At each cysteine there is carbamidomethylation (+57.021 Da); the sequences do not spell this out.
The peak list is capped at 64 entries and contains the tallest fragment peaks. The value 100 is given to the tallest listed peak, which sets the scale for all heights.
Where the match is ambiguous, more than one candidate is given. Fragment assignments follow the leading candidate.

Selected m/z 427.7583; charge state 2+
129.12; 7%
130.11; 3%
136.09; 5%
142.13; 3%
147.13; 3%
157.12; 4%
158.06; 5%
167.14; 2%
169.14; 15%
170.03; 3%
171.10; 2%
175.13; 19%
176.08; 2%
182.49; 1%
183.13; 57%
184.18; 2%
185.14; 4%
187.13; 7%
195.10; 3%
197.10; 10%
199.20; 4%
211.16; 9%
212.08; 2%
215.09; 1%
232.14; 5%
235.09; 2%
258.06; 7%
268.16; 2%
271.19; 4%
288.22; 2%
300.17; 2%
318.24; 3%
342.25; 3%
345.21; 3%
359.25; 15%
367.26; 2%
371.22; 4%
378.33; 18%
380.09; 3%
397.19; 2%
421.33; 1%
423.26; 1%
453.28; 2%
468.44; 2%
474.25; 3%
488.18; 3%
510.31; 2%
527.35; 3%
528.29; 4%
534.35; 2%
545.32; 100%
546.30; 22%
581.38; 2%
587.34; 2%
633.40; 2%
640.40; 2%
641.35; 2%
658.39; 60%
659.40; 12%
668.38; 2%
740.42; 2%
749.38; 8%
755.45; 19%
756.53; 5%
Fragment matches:
- 175.13: y1
- 288.22: y2
- 359.25: y3
- 545.32: y5
- 658.39: y6
- 755.45: y7
- 378.33: y7 2+
- 197.10: b2
- 367.26: b4
- 157.12: y1-H2O
- 158.06: y1-NH3
- 271.19: y2-NH3
- 342.25: y3-NH3
- 527.35: y5-H2O
- 528.29: y5-NH3
- 640.40: y6-H2O
- 169.14: a2
- 546.30: y5 13C
- 659.40: y6 13C
- 756.53: y7 13C
Possible sequences:
1. VPIGEALR	near certain
Chemical formula: C38H67N11O11
Theoretical neutral mass: 853.5022 Da
Mass error: -0.1 ppm
Backbone bonds with an ion: 7 of 7
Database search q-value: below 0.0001

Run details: Taxon: Mycolicibacterium smegmatis. Conditions of this sample: material: whole cells; medium: Middlebrook 7H9; time: mid-exponential phase (OD600 0.8); genotype: nagA deletion mutant. Protease used: trypsin. Acquisition instrument: Orbitrap Fusion. MS2 resolution: low (0.5 m/z tolerance).